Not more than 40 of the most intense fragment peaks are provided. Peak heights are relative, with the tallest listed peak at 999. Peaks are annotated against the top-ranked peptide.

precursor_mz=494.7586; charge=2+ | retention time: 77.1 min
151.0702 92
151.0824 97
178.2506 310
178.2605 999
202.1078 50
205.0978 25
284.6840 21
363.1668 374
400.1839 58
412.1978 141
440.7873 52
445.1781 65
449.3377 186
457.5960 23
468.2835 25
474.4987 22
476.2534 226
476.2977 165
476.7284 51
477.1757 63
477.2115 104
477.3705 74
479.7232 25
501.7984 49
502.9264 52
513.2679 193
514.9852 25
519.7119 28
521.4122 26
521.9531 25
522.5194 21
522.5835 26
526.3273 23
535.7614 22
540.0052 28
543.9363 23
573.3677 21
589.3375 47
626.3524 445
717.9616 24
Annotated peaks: 205.0978 = y(1), 363.1668 = y(3), 400.1839 = b(4), 476.2534 = y(4), 513.2679 = b(5), 589.3375 = y(5), 626.3524 = b(6)
Proposed peptide: GVNELITGW (0.98)
PTMs: none; Monoisotopic mass: 987.5025 Da; Mass error: +0.1 ppm; Explained intensity: 32%; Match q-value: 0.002; From protein: BBSome complex member BBS2 (BBS2, Q9BXC9); Residues: 256-264

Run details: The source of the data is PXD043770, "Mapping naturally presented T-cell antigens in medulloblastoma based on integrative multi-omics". Source organism: Homo sapiens. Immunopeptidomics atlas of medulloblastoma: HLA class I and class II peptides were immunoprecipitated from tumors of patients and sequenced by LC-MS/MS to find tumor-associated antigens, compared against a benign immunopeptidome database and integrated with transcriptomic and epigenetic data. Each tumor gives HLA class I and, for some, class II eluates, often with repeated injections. Sample conditions: material: brain tumor tissue; clinical group: medulloblastoma; extract: HLA class I immunoprecipitation (W6/32). The analysis was done without digesting the sample with a protease. Mass spectrometer Orbitrap Fusion Lumos, fragmentation CID.